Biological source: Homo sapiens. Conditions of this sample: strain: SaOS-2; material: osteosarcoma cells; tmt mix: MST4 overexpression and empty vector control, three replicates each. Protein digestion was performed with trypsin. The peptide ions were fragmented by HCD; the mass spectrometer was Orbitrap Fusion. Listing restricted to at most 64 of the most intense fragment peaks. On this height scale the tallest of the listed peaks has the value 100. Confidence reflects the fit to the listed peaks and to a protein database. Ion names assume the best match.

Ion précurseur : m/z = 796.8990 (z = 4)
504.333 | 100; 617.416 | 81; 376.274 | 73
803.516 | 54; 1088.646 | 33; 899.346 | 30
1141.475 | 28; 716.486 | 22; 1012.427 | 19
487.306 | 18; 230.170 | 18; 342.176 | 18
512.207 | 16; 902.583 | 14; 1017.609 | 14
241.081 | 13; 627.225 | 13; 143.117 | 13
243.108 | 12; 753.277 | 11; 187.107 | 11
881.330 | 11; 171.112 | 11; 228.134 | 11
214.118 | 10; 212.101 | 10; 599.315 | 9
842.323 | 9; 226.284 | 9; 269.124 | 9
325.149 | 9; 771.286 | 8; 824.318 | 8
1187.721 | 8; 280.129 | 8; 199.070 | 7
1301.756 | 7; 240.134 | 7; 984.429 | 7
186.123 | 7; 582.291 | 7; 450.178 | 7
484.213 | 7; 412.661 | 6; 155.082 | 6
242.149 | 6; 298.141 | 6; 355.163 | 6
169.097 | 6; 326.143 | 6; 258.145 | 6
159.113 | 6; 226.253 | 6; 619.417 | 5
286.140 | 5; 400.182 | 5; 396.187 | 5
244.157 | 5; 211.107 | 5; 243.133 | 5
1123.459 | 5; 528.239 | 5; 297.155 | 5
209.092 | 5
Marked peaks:
376.274,y1+
504.333,y2+
617.416,y3+
716.486,y4+
803.516,y5+
902.583,y6+
1017.609,y7+
1088.646,y8+
1187.721,y9+
1301.756,y10+
487.306,y2-NH3+
244.157,y2-NH3++
241.081,b2-H2O+
143.117,int. GL-CO
155.082,int. PG
159.113,int. VS-CO
169.097,int. VS-H2O
171.112,int. GL
186.123,int. NV-CO
187.107,int. VS
212.101,int. PGG
214.118,int. NV
228.134,int. VQ
240.134,int. VSA-H2O
242.149,int. LQ
243.108,int. QN
243.133,int. LE
258.145,int. VSA
269.124,int. PGGG
286.140,int. VAD
326.143,int. PGGGG
342.176,int. VQN
400.182,int. NVAD
230.170,cleaved tag
Interpretation: [Acetyl]-SEPGGGGGEDGSAGLEVSAVQNVADVSVLQK[TMT6plex] (fairly confident, 90%)
Formula: C130[13C]4H219N36[15N]O52 | Theoretical neutral mass: 3183.5734 Da | Mass error: -2.1 ppm | Share of listed intensity explained: 69% | Bonds covered: 10 of 30 | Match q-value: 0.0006 | Protein match: Cytoplasmic dynein 1 heavy chain 1 (DYNC1H1, Q14204) | Location: 2-32 | Taxon: Homo sapiens | Order taken from the database: S1-Q21